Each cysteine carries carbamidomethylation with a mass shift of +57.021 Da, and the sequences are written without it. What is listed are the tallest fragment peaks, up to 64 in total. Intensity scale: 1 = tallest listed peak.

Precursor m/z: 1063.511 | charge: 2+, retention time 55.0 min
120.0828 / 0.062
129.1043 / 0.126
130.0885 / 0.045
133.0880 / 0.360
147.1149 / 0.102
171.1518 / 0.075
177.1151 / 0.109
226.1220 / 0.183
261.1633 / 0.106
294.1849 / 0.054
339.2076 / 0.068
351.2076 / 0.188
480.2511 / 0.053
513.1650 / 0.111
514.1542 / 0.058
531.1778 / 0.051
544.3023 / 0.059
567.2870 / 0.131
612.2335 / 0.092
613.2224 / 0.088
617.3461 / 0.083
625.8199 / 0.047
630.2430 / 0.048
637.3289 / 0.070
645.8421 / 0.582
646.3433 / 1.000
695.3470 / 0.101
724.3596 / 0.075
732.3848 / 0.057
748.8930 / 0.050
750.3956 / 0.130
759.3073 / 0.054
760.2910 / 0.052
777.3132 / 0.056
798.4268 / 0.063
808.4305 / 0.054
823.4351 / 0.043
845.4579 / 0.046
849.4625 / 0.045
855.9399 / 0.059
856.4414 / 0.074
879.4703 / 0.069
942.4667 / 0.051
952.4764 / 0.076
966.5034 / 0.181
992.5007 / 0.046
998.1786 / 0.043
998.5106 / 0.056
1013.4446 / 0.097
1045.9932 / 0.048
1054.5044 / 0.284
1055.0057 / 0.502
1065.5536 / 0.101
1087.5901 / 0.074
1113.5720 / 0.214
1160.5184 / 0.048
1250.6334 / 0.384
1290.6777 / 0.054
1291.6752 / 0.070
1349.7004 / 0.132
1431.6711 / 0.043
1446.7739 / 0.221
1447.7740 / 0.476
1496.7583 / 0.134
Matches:
1. ENGDDVFVHFSAIQSEGFK: near certain, 99%
PTMs: none; Elemental formula: C95H136N24O32; Calculated mass: 2124.9752 Da; Bond coverage: 15 of 18; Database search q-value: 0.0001; Organism: Brochothrix thermosphacta; Neutral mass: 2125.007 Da; Residues whose order the peaks leave open: E1-D4
Ion assignments: 147.1149: y1 +K | 294.1849: y2 +F | 351.2076: y3 +G | 480.2511: y4 +E | 567.2870: y5 +S | 695.3470: y6 +Q | 808.4305: y7 +I | 879.4703: y8 +A | 966.5034: y9 +S | 1113.5720: y10 +F | 1250.6334: y11 +H | 625.8199: y11²⁺ | 1349.7004: y12 +V | 1496.7583: y13 +F | 748.8930: y13²⁺ | 798.4268: y14²⁺ +V | 855.9399: y15²⁺ +D | 531.1778: b5 | 630.2430: b6 +V | 777.3132: b7 +F | 1013.4446: b9 +VH | 1160.5184: b10 +F | 1431.6711: b13 +SAI | 129.1043: y1-H2O | 130.0885: y1-NH3 | 513.1650: b5-H2O | 514.1542: b5-NH3 | 612.2335: b6-H2O | 613.2224: b6-NH3 | 759.3073: b7-H2O | 760.2910: b7-NH3 | 1054.5044: precursor-H2O²⁺ | 1055.0057: precursor-NH3²⁺ | 120.0828: imm(F) | 856.4414: y15²⁺ isotope

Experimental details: Recorded for this sample: material: bacterial cells; medium: meat simulation medium; time: exponential growth phase. The protease used was trypsin. Spectra from Q Exactive HF-X, fragmentation method HCD.